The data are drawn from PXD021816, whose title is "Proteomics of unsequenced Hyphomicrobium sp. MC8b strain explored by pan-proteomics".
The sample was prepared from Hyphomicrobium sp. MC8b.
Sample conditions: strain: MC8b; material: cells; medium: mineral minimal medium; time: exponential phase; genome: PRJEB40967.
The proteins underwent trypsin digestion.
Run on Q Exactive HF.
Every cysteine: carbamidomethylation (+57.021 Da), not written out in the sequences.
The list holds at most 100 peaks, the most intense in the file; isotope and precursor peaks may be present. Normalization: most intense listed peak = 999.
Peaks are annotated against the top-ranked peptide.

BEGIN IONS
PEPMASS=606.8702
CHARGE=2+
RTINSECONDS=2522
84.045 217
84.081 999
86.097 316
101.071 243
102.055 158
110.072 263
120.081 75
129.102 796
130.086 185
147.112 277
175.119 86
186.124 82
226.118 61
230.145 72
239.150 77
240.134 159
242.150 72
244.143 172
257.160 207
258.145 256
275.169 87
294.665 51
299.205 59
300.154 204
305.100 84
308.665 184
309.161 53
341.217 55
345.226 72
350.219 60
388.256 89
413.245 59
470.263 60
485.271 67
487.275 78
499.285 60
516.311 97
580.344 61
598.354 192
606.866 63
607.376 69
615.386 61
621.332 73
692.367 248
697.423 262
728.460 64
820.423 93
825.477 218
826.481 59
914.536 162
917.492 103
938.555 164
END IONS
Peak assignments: 147.11 y(1) +K, 275.17 y(2) +Q, 388.26 y(3) +L, 516.31 y(4) +Q, 615.39 y(5) +V, 728.46 y(6) +L, 914.54 y(8) +GE, 186.12 b(2) +KG, 299.21 b(3) +I, 485.27 b(5) +GE, 598.35 b(6) +L, 697.42 b(7) +V, 825.48 b(8) +Q, 413.25 b(8)++, 938.56 b(9) +L, 129.10 y(1)-H2O, 130.09 y(1)-NH3, 257.16 y(2)-H2O, 258.15 y(2)-NH3, 499.29 y(4)-NH3, 580.34 b(6)-H2O, 606.87 p++, 300.15 internal IGE, 341.22 internal LVQ, 470.26 internal ELVQ, 84.05 imm E-H2O, 84.08 imm K-NH3, 86.10 imm L/I, 101.07 imm Q, 102.06 imm E, 826.48 b(8) isotope
Leading candidate: KGIGELVQLQK (0.99)
Modifications: none
Formula: C54H97N15O16
Theoretical neutral mass: 1211.7238 Da
Explained intensity: 73%
Order not fixed by the main ion series: K1-G2, G4-E5
Apparently also in the isolation window: HLVHEVTSPQAFEGLR, 3+, precursor 607.32. Ions: 175.12 y(1), 345.23 y(3), 350.22 b(3), 487.28 b(4), 621.33 y(5), 692.37 y(6)